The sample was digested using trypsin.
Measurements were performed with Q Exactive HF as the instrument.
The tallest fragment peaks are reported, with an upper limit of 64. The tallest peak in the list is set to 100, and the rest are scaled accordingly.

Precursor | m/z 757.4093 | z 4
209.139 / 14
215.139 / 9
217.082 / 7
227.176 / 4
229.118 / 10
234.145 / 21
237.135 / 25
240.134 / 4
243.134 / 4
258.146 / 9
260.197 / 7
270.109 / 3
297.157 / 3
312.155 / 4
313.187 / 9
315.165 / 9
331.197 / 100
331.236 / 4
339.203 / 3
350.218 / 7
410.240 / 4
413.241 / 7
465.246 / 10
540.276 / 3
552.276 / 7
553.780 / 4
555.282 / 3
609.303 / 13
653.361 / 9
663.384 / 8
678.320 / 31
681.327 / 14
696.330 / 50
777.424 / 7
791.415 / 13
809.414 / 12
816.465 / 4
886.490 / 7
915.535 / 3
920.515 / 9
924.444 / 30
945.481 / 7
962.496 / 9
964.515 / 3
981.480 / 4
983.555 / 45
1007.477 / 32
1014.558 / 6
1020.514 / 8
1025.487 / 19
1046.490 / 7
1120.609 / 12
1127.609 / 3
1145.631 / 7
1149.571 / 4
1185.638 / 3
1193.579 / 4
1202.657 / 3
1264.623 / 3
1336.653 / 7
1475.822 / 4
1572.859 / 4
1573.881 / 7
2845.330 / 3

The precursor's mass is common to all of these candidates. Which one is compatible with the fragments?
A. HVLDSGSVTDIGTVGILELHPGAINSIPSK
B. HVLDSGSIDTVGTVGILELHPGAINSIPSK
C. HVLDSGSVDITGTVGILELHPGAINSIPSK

The answer is B.

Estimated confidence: firm
Peaks accounted for: 209.14 a2+, 215.14 int(LE-CO), 217.08 int(DT), 227.18 int(IL), 229.12 int(LD), 234.15 y2+, 237.14 b2+, 240.13 int(GSI-H2O), 243.13 int(LE), 258.15 int(GSI), 297.16 int(INS-H2O), 313.19 y3-H2O+, 315.17 int(INS), 331.20 y3+, 339.20 int(PGAI), 350.22 b3+, 413.24 int(GILE), 465.25 b4+, 540.28 int(PGAINS), 552.28 b5+, 553.78 b11-H2O++, 609.30 b6+, 678.32 b7-H2O+, 696.33 b7+, 809.41 b8+, 886.49 y9+, 924.44 b9+, 983.56 y10+, 1007.48 b10-H2O+, 1025.49 b10+, 1120.61 y11+, 1264.62 b13-H2O+, 1475.82 y14+